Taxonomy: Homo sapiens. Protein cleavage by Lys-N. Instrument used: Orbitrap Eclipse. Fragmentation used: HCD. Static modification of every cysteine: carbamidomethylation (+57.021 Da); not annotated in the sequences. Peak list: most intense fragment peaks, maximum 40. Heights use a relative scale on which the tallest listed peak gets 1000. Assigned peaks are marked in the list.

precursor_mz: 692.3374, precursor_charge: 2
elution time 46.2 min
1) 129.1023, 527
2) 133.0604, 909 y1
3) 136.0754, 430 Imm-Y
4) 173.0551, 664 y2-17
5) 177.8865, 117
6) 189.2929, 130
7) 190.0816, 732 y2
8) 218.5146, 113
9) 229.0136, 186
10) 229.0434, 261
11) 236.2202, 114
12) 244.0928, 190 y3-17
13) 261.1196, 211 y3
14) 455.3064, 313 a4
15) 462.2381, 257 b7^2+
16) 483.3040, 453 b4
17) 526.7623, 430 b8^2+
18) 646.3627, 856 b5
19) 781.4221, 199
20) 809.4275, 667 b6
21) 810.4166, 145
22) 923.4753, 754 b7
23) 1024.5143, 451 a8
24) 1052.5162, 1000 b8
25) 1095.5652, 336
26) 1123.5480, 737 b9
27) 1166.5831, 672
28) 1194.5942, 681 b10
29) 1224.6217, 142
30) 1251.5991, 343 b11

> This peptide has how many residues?
Residue count: 12.

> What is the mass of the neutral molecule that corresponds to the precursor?
It is 1382.660 Da, since (m/z − 1.00728) × 2 gives that value.

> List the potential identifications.
RINVYYNEAAGN, very strong

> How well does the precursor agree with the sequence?
Calculated m/z: 692.3362; error: +1.7 ppm.

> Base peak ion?
At m/z 1052.5162 the ion is b8, which denotes the first 8 residues (RINVYYNE), charge 1+.

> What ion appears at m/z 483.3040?
m/z 483.3040: b4, the first 4 residues (RINV), charge 1+.